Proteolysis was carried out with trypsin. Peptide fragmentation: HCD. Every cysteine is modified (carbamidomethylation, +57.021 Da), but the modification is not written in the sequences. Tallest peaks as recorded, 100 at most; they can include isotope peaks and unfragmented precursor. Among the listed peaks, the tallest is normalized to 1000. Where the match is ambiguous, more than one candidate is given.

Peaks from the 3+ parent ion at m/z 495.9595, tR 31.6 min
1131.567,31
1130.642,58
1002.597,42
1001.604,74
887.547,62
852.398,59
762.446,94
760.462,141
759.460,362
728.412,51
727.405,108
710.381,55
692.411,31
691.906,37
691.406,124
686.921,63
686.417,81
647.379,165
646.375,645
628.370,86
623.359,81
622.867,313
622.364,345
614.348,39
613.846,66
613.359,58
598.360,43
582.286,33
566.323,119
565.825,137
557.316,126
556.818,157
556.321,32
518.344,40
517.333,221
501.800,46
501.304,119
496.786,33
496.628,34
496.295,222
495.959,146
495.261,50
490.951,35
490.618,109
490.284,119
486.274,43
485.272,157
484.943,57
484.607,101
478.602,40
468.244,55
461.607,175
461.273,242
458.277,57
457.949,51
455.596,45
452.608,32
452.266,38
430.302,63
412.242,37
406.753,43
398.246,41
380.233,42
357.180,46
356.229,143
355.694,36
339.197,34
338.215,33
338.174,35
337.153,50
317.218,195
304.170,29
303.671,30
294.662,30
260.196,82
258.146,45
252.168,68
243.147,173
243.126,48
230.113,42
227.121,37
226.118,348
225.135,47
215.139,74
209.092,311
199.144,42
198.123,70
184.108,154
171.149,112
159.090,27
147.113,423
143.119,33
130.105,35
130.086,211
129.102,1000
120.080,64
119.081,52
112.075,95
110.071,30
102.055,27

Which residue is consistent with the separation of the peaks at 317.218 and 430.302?
The spacing comes out at 113.084. That corresponds to leucine or isoleucine (L/I), residue mass 113.084.

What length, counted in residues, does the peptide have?
The peptide has 13 residues.

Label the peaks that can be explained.
129.102 [y_1-H2O]; 646.375 [y_6]; 147.113 [y_1]; 759.460 [y_7]; 226.118 [b_2-NH3]; 622.364 [y_11^2+]; 622.867 [y_11^2+ isotope]; 496.295 [precursor^3+ isotope]; 517.333 [y_5]; 130.086 [y_1-NH3]; 317.218 [y_3]; 243.147 [b_2]; 647.379 [y_6 isotope]; 485.272 [b_4]; 556.818 [y_10-H2O^2+]; 495.959 [precursor^3+]; 356.229 [b_3]; 760.462 [y_7 isotope]; 565.825 [y_10^2+]; 557.316 [y_10-H2O^2+ isotope]; 566.323 [y_10^2+ isotope]; 490.284 [precursor-NH3^3+]; 501.304 [y_9^2+]; 490.618 [precursor-NH3^3+ isotope]; 727.405 [b_6]; 628.370 [y_6-H2O]; 260.196 [y_2]; 686.417 [y_12^2+]; 1001.604 [y_9]; 613.846 [b_11^2+]; 686.921 [y_12^2+ isotope]; 430.302 [y_4]; 887.547 [y_8]; 1130.642 [y_10]; 613.359 [y_11-H2O^2+]; 710.381 [b_6-NH3]; 468.244 [b_4-NH3]; 728.412 [b_6 isotope]; 225.135 [b_2-H2O]; 258.146 [int(SIG)]; 486.274 [b_4 isotope]; 380.233 [y_7^2+]; 614.348 [b_11^2+ isotope]; 227.121 [b_2-NH3 isotope]; 412.242 [b_7-NH3^2+]; 355.694 [b_6-NH3^2+]; 490.951 [precursor-NH3^3+ 2nd isotope]; 130.105 [y_1-H2O isotope]; 339.197 [b_3-NH3]; 496.628 [precursor^3+ 2nd isotope]; 582.286 [b_5-NH3]; 338.215 [b_3-H2O]; 102.055 [E immonium]

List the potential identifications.
NKIENKIESIGLK 99%

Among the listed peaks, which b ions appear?
b2, b3, b4, b6 and b11.

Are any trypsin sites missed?
2, on the C-terminal side of K2 and K6.

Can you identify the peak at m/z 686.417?
At m/z 686.417: y_12^2+, corresponding to the last 12 residues (KIENKIESIGLK), charge 2+.

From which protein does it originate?
PRA1 family protein 2 (PRAF2, O60831), residues 147 to 159.